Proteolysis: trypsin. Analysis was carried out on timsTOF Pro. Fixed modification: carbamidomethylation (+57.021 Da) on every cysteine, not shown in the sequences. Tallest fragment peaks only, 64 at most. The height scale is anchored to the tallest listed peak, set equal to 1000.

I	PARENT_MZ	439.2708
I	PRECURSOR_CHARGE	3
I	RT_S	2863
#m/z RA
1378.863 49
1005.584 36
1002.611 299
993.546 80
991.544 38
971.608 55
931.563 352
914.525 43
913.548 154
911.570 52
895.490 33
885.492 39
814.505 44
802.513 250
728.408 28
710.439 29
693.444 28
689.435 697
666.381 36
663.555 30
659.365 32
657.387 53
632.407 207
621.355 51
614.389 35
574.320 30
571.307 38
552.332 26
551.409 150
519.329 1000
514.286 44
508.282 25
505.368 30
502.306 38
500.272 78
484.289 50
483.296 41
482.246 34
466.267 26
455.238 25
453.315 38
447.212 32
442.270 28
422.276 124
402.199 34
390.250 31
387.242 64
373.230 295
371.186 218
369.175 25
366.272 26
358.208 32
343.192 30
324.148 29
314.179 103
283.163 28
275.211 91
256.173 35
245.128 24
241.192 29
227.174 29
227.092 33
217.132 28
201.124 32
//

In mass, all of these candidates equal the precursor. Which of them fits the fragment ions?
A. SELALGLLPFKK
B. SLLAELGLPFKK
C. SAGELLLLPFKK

The answer is B.

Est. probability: 0.99
Assigned peaks:
* 275.211 = y2
* 422.276 = y3
* 519.329 = y4
* 632.407 = y5
* 689.435 = y6
* 802.513 = y7
* 931.563 = y8
* 1002.611 = y9
* 201.124 = b2
* 514.286 = b5
* 502.306 = y4-NH3
* 913.548 = y8-H2O
* 914.525 = y8-NH3
* 666.381 = b7-H2O
* 217.132 = internal-PF-CO
* 227.174 = internal-LL
* 245.128 = internal-PF